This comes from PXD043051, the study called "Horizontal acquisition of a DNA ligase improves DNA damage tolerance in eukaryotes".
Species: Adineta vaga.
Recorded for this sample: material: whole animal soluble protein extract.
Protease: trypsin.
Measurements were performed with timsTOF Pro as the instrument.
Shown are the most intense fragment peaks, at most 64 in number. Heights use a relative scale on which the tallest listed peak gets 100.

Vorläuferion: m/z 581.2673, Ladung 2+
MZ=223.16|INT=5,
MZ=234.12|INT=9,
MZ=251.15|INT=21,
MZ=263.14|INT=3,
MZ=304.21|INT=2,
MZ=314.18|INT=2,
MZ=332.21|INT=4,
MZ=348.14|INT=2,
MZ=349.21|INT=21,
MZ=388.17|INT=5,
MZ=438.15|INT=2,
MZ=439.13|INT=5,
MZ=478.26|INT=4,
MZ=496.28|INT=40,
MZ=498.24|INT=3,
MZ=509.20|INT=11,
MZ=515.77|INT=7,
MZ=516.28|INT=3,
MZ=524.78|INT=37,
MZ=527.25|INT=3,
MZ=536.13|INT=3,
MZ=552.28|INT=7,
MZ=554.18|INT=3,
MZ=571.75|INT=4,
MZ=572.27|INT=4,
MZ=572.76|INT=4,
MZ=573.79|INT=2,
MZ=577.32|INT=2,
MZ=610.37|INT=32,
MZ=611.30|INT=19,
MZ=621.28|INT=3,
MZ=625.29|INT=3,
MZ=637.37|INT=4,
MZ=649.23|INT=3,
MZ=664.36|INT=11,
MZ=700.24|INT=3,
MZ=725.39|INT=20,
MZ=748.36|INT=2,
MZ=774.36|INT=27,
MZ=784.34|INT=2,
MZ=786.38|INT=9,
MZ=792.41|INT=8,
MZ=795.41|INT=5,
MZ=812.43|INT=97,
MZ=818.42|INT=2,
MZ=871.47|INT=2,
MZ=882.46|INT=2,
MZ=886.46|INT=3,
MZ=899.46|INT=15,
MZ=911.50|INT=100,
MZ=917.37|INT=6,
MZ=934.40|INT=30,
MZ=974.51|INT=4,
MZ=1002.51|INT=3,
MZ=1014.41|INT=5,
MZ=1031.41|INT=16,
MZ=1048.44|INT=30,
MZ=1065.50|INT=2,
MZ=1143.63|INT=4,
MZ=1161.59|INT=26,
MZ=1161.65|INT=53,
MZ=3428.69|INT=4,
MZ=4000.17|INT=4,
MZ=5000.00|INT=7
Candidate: INC(+57.02)YDFTTK
Confidence: 0.99
Formula: C51H76N12O17S; Calculated mass: 1160.5172 Da; Error: +2.4 ppm; Intensity explained: 27%; Neutral mass: 1160.520 Da; Residues whose order the peaks leave open: T7-K9
Fragment ions:
y3: 349.21
b3: 388.17
y4-H2O: 478.26
y4: 496.28
precursor-H2O++: 572.27
precursor-NH3++: 572.76
y5: 611.30
b5-NH3: 649.23
y6: 774.36
y7-NH3: 917.37
y7: 934.40
y8-NH3: 1031.41
y8: 1048.44
Probably mixed in: LHVSDLPGAPR (2+), giving b2 251.15, y6 610.37, y7 725.39, y8 812.43, y9 911.50